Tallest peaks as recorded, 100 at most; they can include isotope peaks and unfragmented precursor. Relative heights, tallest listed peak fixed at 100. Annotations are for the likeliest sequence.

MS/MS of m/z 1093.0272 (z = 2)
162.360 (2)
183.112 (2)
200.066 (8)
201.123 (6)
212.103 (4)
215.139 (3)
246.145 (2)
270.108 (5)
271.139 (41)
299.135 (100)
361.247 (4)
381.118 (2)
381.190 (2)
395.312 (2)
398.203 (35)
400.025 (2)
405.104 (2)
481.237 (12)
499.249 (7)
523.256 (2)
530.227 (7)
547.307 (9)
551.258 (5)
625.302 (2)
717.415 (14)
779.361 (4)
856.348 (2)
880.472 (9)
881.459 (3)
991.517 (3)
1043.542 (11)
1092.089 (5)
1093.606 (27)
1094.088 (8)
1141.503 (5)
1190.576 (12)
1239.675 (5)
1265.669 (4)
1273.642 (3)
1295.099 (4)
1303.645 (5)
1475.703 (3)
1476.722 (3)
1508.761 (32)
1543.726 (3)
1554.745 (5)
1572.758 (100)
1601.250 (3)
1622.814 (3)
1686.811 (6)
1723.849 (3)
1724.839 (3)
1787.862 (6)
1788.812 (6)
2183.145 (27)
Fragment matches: 361.247 [y_3], 547.307 [y_5], 717.415 [y_7], 880.472 [y_8], 1043.542 [y_9], 1190.576 [y_10], 1303.645 [y_11], 1475.703 [y_13], 1572.758 [y_14], 1686.811 [y_15], 1787.862 [y_16], 200.066 [b_2], 299.135 [b_3], 398.203 [b_4], 499.249 [b_5], 1508.761 [y_14-CH4SO], 1554.745 [y_14-H2O], 1622.814 [y_15-CH4SO], 1723.849 [y_16-CH4SO], 481.237 [b_5-H2O], 271.139 [a_3], 183.112 [internal-VT-H2O], 201.123 [internal-VT], 212.103 [internal-NP], 215.139 [internal-TI], 270.108 [internal-PGD], 530.227 [internal-PGDLM[Oxidation]], 1724.839 [y_16-CH4SO isotope]
Leading candidate: [Formyl]-GNVVTNPGDLM[Oxidation]YYGIDATIK
Est. probability: 0.90
Modified residues: formylation on the N-terminus and oxidation on M11 | Molecular formula: C96H149N23O33S | Intensity explained: 77% | Bonds covered: 13 of 19 | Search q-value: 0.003 | Protein match: Thrombospondin type 3 repeat-containing protein (SAMN05444388_109118, A0A1M5S404) | Neutral mass: 2184.040 Da | Residues the ladder does not order: G1-N2, G8-D9, G14-I15, D16-A17, T18-K20

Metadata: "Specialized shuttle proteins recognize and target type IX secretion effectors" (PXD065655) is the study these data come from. The biological source of the sample is Flavobacterium johnsoniae. The sample: strain: CJ1827 (streptomycin-resistant derivative of ATCC 17061); material: cell lysate; medium: Casitone Yeast Extract (CYE); extract: anti-GFP co-immunoprecipitation after DSSO cross-linking. Digestion: trypsin. Acquired on Q Exactive Plus. Fragment m/z values are singly charged equivalents where a charge could be assigned, and as recorded otherwise.